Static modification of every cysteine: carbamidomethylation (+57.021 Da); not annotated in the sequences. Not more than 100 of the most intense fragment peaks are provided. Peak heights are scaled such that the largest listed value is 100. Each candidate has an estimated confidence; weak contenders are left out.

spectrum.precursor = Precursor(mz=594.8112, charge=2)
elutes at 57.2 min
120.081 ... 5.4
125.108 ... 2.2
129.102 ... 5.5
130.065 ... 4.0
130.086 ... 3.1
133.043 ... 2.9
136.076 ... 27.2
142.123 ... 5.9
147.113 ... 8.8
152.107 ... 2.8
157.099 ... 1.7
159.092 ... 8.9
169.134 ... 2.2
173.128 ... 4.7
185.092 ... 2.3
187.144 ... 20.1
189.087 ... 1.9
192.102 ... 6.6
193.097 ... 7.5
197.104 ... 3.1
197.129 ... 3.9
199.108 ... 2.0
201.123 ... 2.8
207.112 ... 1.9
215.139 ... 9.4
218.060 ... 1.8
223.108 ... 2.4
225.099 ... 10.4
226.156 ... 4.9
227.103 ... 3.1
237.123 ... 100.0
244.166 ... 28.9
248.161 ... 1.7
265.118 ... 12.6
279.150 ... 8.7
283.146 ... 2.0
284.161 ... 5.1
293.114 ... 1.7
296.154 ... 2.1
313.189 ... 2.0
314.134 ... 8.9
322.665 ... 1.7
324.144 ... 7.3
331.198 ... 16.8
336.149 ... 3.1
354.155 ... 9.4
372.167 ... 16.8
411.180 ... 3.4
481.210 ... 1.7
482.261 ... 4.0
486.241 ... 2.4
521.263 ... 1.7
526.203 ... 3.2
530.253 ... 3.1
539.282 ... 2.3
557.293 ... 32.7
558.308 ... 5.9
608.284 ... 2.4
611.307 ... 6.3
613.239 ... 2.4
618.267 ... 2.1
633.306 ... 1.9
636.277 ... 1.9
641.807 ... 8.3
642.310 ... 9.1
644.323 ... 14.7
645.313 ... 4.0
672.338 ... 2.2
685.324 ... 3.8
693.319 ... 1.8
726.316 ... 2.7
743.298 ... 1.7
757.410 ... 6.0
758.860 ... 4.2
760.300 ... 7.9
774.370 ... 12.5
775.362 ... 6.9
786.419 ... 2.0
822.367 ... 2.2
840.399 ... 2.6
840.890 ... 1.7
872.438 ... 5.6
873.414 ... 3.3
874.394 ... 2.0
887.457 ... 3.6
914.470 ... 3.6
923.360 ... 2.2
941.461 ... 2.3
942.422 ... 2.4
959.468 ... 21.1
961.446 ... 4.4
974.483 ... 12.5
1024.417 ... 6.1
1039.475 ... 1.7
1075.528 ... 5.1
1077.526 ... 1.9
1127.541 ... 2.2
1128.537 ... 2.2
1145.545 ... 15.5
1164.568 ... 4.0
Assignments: {"147.11": "y1 +K", "248.16": "y2 +T", "482.26": "y4 +SF", "611.31": "y5 +E", "774.37": "y6 +Y", "887.46": "y7 +L", "974.48": "y8 +S", "1075.53": "y9 +T", "215.14": "b2 +LT", "941.46": "b8", "129.10": "y1-H2O", "130.09": "y1-NH3", "197.13": "b2-H2O", "284.16": "b3-H2O", "187.14": "a2", "120.08": "F immonium", "136.08": "Y immonium"}
Candidates:
1) LTSLYESFTK - near certain, 99%
PTMs: none
Chemical formula: C55H85N11O18
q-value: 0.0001
Organism: Dicentrarchus labrax
Order not fixed by the main ion series: S7-F8
Probably co-isolated: TYFSHWSDLSPESPK [z=3] - y2 244.17, b2 265.12, y3 331.20, y5 557.29, b5 636.28, y6 644.32, y7 757.41, y8 872.44, y9 959.47, b8 1024.42, y10 1145.55

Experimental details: Sampled organism(s): Dicentrarchus labrax. Cleaved with trypsin. Acquired on Orbitrap Exploris 480.